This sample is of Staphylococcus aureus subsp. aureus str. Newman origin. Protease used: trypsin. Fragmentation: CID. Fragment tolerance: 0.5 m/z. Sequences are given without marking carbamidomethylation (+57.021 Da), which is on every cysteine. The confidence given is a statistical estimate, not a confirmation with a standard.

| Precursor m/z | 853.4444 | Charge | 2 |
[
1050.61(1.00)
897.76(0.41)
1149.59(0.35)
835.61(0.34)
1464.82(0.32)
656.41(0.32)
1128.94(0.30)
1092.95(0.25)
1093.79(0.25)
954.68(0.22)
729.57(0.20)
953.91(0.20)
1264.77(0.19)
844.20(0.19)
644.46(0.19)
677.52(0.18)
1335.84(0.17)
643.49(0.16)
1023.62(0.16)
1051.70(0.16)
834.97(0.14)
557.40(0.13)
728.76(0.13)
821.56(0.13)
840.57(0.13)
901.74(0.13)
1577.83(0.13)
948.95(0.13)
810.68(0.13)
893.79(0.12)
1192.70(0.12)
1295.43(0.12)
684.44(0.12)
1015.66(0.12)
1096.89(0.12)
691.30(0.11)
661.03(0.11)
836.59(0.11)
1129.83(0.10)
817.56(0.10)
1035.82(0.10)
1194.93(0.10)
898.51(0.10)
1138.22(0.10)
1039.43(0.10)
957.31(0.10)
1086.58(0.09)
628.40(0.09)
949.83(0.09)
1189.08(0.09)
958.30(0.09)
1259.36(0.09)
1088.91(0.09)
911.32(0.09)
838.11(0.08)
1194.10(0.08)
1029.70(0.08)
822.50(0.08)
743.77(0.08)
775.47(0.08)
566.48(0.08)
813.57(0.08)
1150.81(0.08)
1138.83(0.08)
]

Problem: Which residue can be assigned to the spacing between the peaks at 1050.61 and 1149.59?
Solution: The difference is 98.98, which corresponds to valine (V), residue mass 99.07.

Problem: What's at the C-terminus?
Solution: Lysine, symbol K.

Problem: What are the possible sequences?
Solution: KIEADVPIYYYGFK
Assignment confidence: firm

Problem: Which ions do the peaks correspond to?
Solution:
m/z 557.40: b5
m/z 566.48: y9-H2O 2+
m/z 628.40: a6
m/z 656.41: b6
m/z 677.52: y5
m/z 840.57: y6
m/z 1029.70: b9
m/z 1050.61: y8
m/z 1051.70: y8 M+1
m/z 1149.59: y9
m/z 1192.70: b10
m/z 1264.77: y10
m/z 1335.84: y11
m/z 1464.82: y12
m/z 1577.83: y13